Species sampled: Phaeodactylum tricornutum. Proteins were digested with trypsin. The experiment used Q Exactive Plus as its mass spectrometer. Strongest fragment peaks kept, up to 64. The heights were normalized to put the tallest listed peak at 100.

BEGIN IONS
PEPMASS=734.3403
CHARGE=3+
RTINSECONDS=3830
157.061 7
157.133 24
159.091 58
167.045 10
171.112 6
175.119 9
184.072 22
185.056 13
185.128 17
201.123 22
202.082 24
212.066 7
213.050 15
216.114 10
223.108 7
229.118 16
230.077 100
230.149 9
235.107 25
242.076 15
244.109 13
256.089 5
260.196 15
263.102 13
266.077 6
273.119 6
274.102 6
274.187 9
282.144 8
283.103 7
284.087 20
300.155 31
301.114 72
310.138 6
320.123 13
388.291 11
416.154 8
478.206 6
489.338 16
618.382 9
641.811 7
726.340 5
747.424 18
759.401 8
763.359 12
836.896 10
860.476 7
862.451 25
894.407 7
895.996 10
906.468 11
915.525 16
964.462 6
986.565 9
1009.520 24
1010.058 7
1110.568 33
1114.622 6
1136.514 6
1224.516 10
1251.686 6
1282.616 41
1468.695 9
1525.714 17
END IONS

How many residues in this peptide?
Number of residues: 18.

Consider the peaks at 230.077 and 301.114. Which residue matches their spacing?
The gap comes to 71.037. The residue that fits is alanine (A), residue mass 71.037.

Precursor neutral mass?
2199.999 Da; that is (m/z − 1.00728) times 3.

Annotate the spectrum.
int AI-CO = 157.133; imm(W) = 159.091; int AI = 185.128; int ID-CO = 201.123; a2 = 202.082; b2-H2O = 212.066; b2-NH3 = 213.050; int GW-CO = 216.114; int ID = 229.118; b2 = 230.077; int TK = 230.149; int DF-CO = 235.107; int GW = 244.109; y2 = 260.196; int DF = 263.102; a3 = 273.119; int D(cam)T = 274.102; b3-H2O = 283.103; b3-NH3 = 284.087; int DAI = 300.155; b3 = 301.114; int DFG = 320.123; y3 = 388.291; int GWD(cam) = 416.154; y4 = 489.338; y5 = 618.382; y10^2 = 641.811; y11-NH3^2 = 726.340; y6 = 747.424; y12^2 = 763.359; y13^2 = 836.896; y7 = 862.451; y14^2 = 894.407; y8 = 1009.520; y9 = 1110.568; y10 = 1282.616; y11 = 1468.695; y12 = 1525.714

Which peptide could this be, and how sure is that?
NDAIDFGWD(cam)TFDEETKLK - highly likely, 90%

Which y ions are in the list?
y2, y3, y4, y5, y6, y7, y8, y9, y10, y11, y12, y13 and y14.

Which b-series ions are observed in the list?
b2 and b3.